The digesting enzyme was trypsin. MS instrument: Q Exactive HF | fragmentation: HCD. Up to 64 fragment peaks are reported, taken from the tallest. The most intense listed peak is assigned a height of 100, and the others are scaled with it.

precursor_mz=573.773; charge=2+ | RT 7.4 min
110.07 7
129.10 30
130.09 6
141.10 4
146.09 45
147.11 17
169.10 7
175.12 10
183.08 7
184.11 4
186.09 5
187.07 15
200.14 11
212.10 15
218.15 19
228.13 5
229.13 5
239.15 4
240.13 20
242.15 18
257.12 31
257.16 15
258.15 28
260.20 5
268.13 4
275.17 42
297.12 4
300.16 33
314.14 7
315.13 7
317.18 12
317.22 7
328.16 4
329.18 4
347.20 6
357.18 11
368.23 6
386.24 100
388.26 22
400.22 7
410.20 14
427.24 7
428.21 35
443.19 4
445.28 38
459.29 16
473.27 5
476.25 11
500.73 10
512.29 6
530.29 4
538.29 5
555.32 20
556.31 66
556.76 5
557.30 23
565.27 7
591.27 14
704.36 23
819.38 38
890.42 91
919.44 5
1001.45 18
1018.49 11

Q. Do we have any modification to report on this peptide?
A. Yes, it bears carbamidomethylation on the N-terminus.

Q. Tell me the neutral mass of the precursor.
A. Take the m/z, subtract 1.00728, multiply what remains by 2, and you get 1145.531 Da.

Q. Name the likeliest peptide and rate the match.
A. {"(cam)-AQADLDEATR": 0.85}

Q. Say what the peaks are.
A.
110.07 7 ?
129.10 30 ?
130.09 6 ?
141.10 4 ?
146.09 45 ?
147.11 17 ?
169.10 7 ?
175.12 10 y_1+
183.08 7 ?
184.11 4 ?
186.09 5 ?
187.07 15 ?
200.14 11 ?
212.10 15 ?
218.15 19 ?
228.13 5 ?
229.13 5 a_2+
239.15 4 ?
240.13 20 ?
242.15 18 ?
257.12 31 b_2+
257.16 15 ?
258.15 28 ?
260.20 5 ?
268.13 4 ?
275.17 42 ?
297.12 4 ?
300.16 33 internal ADL
314.14 7 ?
315.13 7 internal QAD
317.18 12 ?
317.22 7 ?
328.16 4 b_3+
329.18 4 ?
347.20 6 y_3+
357.18 11 ?
368.23 6 ?
386.24 100 ?
388.26 22 ?
400.22 7 ?
410.20 14 ?
427.24 7 ?
428.21 35 internal QADL
443.19 4 b_4+
445.28 38 ?
459.29 16 ?
473.27 5 ?
476.25 11 y_4+
500.73 10 y_9-H2O++
512.29 6 ?
530.29 4 ?
538.29 5 ?
555.32 20 ?
556.31 66 ?
556.76 5 ?
557.30 23 ?
565.27 7 ?
591.27 14 y_5+
704.36 23 y_6+
819.38 38 y_7+
890.42 91 y_8+
919.44 5 ?
1001.45 18 y_9-NH3+
1018.49 11 y_9+

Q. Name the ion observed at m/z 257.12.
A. The ion at m/z 257.12 is b_2+, corresponding to the first 2 residues (AQ), charge 1+.

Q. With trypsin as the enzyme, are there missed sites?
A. There are none.

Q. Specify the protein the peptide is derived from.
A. Lamin-B2 (F2P81_025318, A0A6A4RV99), residues 107 to 116; number of other genes with the same peptide: 2.